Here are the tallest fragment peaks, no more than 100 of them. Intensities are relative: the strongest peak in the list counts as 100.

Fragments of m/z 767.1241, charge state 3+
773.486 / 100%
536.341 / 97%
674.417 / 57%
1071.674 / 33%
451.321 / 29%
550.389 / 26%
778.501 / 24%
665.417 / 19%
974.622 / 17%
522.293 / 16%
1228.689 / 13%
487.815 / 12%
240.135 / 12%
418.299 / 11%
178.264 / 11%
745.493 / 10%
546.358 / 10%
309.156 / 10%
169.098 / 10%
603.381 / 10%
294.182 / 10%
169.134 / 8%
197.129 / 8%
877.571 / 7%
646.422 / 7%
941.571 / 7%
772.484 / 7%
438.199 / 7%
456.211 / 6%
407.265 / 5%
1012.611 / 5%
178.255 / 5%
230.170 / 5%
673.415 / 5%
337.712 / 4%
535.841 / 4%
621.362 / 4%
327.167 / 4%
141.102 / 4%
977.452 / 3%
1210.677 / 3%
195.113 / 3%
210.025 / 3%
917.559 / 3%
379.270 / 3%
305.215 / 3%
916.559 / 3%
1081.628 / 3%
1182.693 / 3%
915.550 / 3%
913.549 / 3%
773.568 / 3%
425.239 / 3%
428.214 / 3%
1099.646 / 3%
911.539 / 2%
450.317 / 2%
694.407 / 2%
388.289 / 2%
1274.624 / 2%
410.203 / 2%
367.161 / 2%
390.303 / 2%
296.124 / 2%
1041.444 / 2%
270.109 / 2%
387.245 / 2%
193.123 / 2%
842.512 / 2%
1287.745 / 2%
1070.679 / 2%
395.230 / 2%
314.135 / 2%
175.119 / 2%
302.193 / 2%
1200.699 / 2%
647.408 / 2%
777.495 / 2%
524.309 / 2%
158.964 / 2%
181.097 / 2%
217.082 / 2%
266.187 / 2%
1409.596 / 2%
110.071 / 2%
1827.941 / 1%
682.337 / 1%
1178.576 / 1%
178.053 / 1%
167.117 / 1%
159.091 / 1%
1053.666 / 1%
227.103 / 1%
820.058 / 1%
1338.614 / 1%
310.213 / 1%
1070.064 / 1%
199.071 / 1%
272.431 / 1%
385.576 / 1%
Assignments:
141.102 internal PA-CO
167.117 internal PP-CO
169.098 internal PA
169.134 internal VP-CO
195.113 internal PP
197.129 internal VP
199.071 internal SE-H2O
217.082 internal SE
227.103 internal EP
240.135 internal PAA
294.182 internal PPV
296.124 internal SEP-H2O
305.215 intact tag
310.213 internal PVL
314.135 internal SEP
327.167 internal PAAS
390.303 a1
407.265 internal PPVL
418.299 b1
425.239 internal PVLD
451.321 y1
456.211 internal PAASE
487.815 y6 2+
522.293 internal PPVLD
524.309 internal PVLDV
536.341 y7 2+
546.358 b2
550.389 y2
603.381 b3
621.362 internal PPVLDV
646.422 a4
647.408 y3-H2O
665.417 y3
674.417 b4
745.493 a5
773.486 b5
778.501 y4
877.571 y5
941.571 b7
974.622 y6
1012.611 b8
1053.666 y7-H2O
1071.674 y7
1081.628 b9-H2O
1099.646 b9
1200.699 a10
1210.677 b10-H2O
1228.689 b10
1287.745 y9
Ranking:
1. (tmtpro)-LQGAVPAASEPPVLDVK(tmtpro), very strong, 99%
Precursor mass error: +2.6 ppm
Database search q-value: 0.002
Source protein: Cytochrome b-c1 complex subunit Rieske, mitochondrial (Uqcrfs1, Q9CR68)
Protein positions: 30-46
Protein's organism: Mus musculus
Measured neutral mass: 2298.350 Da
Cleavage: one end was not made by the enzyme

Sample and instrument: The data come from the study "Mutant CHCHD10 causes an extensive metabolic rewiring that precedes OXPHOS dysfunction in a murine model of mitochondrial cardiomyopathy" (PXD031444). The sample is from Mus musculus. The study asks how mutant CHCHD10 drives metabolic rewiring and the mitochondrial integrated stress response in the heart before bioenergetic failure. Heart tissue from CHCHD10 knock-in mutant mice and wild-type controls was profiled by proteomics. Conditions of this sample: material: heart. Protein cleavage by trypsin. Fragmentation was carried out by HCD, with Orbitrap Fusion Lumos as the instrument.